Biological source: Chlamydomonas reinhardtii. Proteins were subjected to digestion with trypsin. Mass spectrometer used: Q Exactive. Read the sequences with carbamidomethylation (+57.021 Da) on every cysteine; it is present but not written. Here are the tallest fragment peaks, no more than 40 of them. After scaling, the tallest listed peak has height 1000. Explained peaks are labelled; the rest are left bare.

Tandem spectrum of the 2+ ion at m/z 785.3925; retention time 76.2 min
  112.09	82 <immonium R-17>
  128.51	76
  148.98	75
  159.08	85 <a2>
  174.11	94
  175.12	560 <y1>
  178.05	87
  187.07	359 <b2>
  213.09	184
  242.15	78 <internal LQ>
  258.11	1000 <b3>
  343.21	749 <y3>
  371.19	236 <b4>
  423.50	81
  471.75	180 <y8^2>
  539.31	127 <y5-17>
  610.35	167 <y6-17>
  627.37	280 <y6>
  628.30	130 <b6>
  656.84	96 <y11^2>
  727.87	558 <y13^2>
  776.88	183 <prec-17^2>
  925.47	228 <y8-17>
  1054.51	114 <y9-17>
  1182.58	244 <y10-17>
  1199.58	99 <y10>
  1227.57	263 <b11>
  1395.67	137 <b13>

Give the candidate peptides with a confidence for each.
#1 DAALQEWEAGRPAR - 99%

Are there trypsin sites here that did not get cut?
Zero.